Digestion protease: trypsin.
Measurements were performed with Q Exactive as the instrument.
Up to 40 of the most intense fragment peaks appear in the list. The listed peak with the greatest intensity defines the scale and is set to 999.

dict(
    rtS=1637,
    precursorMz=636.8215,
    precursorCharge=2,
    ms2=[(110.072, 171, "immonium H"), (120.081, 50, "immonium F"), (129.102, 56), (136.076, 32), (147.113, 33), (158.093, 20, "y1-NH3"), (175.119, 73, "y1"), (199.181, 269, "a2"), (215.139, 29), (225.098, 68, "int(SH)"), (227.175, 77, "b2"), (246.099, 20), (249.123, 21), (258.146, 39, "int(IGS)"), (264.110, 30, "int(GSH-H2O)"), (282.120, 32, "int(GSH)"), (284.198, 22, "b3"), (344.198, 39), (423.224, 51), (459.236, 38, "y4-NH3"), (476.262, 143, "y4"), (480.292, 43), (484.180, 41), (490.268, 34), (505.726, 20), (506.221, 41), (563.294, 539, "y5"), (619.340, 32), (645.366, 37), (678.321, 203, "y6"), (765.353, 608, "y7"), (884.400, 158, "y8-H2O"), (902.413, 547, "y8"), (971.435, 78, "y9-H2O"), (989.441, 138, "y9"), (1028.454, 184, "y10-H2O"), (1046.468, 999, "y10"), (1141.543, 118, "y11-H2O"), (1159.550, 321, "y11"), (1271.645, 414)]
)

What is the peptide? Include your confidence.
{"IIGSHSDSPGFR": "very high, 99%"}

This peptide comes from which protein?
M18 family aminopeptidase (apeB, A0A0B7GVI8, Treponema phagedenis), residues 75 to 86.

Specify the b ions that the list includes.
b2 and b3.

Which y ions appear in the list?
y1, y4, y5, y6, y7, y8, y9, y10 and y11.

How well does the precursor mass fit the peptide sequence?
Expected m/z 636.8202; deviation +2.0 ppm.